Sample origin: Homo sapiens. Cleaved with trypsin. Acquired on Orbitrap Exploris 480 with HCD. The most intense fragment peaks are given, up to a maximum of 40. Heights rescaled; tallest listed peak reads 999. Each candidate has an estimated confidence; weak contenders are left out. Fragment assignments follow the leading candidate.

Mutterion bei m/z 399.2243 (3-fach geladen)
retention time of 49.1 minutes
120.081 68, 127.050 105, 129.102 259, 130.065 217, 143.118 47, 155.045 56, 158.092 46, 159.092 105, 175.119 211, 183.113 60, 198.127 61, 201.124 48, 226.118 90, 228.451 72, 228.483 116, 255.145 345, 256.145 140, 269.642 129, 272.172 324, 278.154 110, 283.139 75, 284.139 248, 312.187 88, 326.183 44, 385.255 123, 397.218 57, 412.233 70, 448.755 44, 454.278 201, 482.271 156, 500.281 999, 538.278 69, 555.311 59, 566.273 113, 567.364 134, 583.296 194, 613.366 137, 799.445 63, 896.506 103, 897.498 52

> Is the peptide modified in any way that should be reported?
Yes (formylation on S7).

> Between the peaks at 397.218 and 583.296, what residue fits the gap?
The residue mass of tryptophan (W) is 186.079, which matches the gap of 186.078.

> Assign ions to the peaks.
175.119: y1, 272.172: y2, 385.255: y3, 500.281: y4, 613.366: y5, 799.445: y6, 896.506: y7, 448.755: y7++, 397.218: b4, 583.296: b5, 158.092: y1-NH3, 255.145: y2-NH3, 482.271: y4-H2O, 155.045: b2-NH3, 283.139: b3-NH3, 566.273: b5-NH3, 256.145: internal-PW-CO, 284.139: internal-PW, 412.233: internal-KPW, 159.092: imm(W)

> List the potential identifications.
GNKPWIS(fo)LPR
Est. probability: 0.90

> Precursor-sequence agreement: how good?
The deviation from the calculated m/z of 399.2243 is +0.1 ppm.

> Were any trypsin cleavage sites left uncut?
No missed sites.

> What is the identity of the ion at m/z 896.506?
m/z 896.506 represents y7, namely the last 7 residues (PWISLPR), charge 1+.

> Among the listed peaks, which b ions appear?
b4 and b5.